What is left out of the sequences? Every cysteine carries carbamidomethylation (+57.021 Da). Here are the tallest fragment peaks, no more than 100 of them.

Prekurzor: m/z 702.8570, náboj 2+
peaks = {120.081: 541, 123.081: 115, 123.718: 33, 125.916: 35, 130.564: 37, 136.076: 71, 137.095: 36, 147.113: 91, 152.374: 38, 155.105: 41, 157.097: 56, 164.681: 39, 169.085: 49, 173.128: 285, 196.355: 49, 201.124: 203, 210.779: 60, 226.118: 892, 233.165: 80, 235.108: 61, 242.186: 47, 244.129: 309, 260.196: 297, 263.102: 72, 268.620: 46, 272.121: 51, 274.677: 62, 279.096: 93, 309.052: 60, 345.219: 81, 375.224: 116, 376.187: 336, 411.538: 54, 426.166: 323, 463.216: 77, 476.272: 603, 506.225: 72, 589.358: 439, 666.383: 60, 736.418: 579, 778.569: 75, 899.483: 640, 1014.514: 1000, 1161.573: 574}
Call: (carb)-SLFDYFLTDLK, probability 0.99
PTMs: carbamylation on the N-terminus
Formula: C67H97N13O20
Protein: Fructose-2,6-bisphosphatase TIGAR (TIGAR, Q9NQ88)
Location: 204-214
Protein's organism: Homo sapiens
Measured neutral mass: 1403.699 Da
Peak labels: 120.081 = imm. F | 136.076 = imm. Y | 147.113 = y1 | 226.118 = b2-H2O | 235.108 = int FD-CO | 242.186 = y2-H2O | 244.129 = b2 | 260.196 = y2 | 263.102 = int FD | 279.096 = int DY | 375.224 = y3 | 376.187 = int LFD | 426.166 = int FDY | 476.272 = y4 | 506.225 = b4 | 589.358 = y5 | 736.418 = y6 | 899.483 = y7 | 1014.514 = y8 | 1161.573 = y9

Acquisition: Source organism: Homo sapiens. Sample conditions: run type: fraction series; strain: HEK293; material: cells; fraction: 03. Enzyme used for proteolysis: trypsin. Fragmentation was done with HCD.